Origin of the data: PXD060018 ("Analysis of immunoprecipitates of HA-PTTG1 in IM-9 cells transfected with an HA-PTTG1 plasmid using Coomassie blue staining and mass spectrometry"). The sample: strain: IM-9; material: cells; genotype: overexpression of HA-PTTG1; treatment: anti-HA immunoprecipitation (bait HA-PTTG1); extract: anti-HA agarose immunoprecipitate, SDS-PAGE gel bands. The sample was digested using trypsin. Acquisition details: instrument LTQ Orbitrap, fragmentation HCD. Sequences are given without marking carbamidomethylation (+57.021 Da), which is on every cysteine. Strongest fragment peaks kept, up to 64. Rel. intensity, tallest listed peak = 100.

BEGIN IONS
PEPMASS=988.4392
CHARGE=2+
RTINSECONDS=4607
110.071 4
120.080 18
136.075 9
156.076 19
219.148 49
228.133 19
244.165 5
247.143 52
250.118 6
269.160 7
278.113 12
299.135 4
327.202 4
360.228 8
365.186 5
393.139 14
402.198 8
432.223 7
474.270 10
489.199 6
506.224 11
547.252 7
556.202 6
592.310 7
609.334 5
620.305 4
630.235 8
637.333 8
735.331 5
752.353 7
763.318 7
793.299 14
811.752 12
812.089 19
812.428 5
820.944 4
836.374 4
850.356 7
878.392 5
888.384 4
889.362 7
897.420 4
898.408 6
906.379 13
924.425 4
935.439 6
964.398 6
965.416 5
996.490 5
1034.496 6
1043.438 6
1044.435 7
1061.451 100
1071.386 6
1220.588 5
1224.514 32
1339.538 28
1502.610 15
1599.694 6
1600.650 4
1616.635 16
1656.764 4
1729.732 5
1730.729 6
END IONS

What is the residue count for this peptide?
It has 16 residues.

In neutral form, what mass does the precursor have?
1974.864 Da, found by subtracting 1.00728 from the m/z and multiplying the difference by 2.

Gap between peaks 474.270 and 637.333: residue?
Spacing 163.063 -> tyrosine (Y), residue mass 163.063.

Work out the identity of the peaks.
mz,ion
156.08,y1 +H
269.16,y2 +I
432.22,y3 +Y
547.25,y4 +D
763.32,y6 +SE
850.36,y7 +S
964.40,y8 +N
1061.45,y9 +P
1224.51,y10 +Y
1339.54,y11 +D
1502.61,y12 +Y
1616.64,y13 +N
1729.73,y14 +I
247.14,b2 +FV
360.23,b3 +I
474.27,b4 +N
637.33,b5 +Y
752.35,b6 +D
1043.44,y9-H2O
620.31,b5-NH3
735.33,b6-NH3
897.42,b7-H2O
219.15,a2
609.33,a5
228.13,internal IN
250.12,internal NY-CO
278.11,internal NY
299.14,internal PNS
327.20,internal VIN
393.14,internal NYD
506.22,internal INYD
556.20,internal NYDY
630.24,internal PNSSED
110.07,immonium H
120.08,immonium F
136.08,immonium Y
1044.44,y9-H2O isotope
1730.73,y14 isotope

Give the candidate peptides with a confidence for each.
1) FVINYDYPNSSEDYIH	99%